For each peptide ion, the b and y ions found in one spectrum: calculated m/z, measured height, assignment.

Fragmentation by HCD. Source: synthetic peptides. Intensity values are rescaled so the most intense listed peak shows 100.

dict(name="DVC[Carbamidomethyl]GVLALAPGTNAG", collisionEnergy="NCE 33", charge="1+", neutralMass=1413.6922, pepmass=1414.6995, moz=[215.103, 261.119, 362.167, 375.133, 432.155, 516.241, 531.223, 587.278, 644.307, 700.362, 715.344, 828.428, 899.466], rel_int=[1, 2, 3, 4, 13, 100, 17, 30, 11, 1, 31, 8, 5], assignment=["b2", "y3", "y4", "b3", "b4", "y6", "b5", "y7", "b6", "y8", "b7", "b8", "b9"])

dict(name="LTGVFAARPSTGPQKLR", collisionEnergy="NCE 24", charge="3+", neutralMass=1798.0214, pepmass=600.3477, moz=[175.119, 215.139, 272.160, 321.208, 349.719, 371.229, 400.243, 408.740, 492.285, 518.297, 551.306, 570.336, 605.854, 641.373, 698.431, 714.907, 764.441, 792.952, 812.962, 816.473, 843.476, 983.563, 1000.557, 1101.605], rel_int=[1, 29, 5, 1, 1, 11, 1, 1, 1, 2, 2, 3, 13, 28, 1, 100, 9, 97, 1, 1, 28, 2, 1, 1], assignment=["y1", "b2", "b3", "y5²⁺", "y6²⁺", "b4", "y7²⁺", "b8²⁺", "y9²⁺", "b5", "b11²⁺", "y10²⁺", "y11²⁺", "y12²⁺", "y6", "y13²⁺", "y14²⁺", "y15²⁺", "b16²⁺", "b8", "y16²⁺", "y9", "b10", "b11"])

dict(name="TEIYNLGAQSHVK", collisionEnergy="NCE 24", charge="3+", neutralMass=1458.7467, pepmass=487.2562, moz=[147.113, 231.098, 246.181, 335.188, 344.182, 363.698, 420.240, 470.272, 477.262, 507.245, 558.793, 598.331, 615.336, 621.288, 669.368, 679.857, 726.389, 791.393, 839.473, 953.516], rel_int=[14, 69, 6, 6, 12, 9, 5, 11, 15, 3, 47, 15, 100, 14, 12, 13, 44, 2, 10, 12], assignment=["y1", "b2", "y2", "y6²⁺", "b3", "y7²⁺", "y8²⁺", "y4", "y9²⁺", "b4", "y10²⁺", "y5", "y11²⁺", "b5", "y6", "y12²⁺", "y7", "b7", "y8", "y9"])

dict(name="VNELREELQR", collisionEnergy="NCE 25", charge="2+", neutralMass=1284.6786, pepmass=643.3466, moz=[175.119, 214.119, 343.161, 416.262, 472.270, 545.304, 556.291, 612.346, 674.347, 741.389, 870.432, 983.516, 1111.574], rel_int=[48, 8, 7, 28, 100, 16, 4, 13, 15, 13, 39, 15, 40], assignment=["y1", "b2", "b3", "y3", "y7²⁺", "y4", "b9²⁺", "b5", "y5", "b6", "b7", "b8", "b9"])

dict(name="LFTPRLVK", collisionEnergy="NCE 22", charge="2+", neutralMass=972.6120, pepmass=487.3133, moz=[147.113, 261.160, 357.237, 362.207, 414.261, 430.771, 459.260, 612.419, 713.467, 728.445, 827.514, 860.535], rel_int=[18, 45, 25, 18, 3, 19, 21, 58, 100, 2, 28, 21], assignment=["y1", "b2", "y6²⁺", "b3", "b7²⁺", "y7²⁺", "b4", "y5", "y6", "b6", "b7", "y7"])